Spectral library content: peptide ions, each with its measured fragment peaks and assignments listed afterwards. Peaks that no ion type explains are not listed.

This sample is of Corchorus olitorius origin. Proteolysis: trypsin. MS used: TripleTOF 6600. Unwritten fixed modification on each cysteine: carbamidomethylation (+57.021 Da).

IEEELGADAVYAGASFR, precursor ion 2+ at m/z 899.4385
243.127 177 <b2>; 322.199 253 <y2>; 372.171 166 <b3>; 388.137 456 <EEE internal>; 483.206 169 <b4-18>; 537.270 249 <y5>; 771.376 460 <y7>; 772.391 370 <y7 isotope>
870.442 585 <y8>; 890.428 166 <parent-18(2+)>; 941.480 623 <y9>; 1038.541 166 <y10-18>; 1056.514 999 <y10>; 1127.578 499 <y11>; 1167.530 166 <y12-17>; 1184.545 886 <y12>
1297.651 223 <y13>
How sure: confident, 99%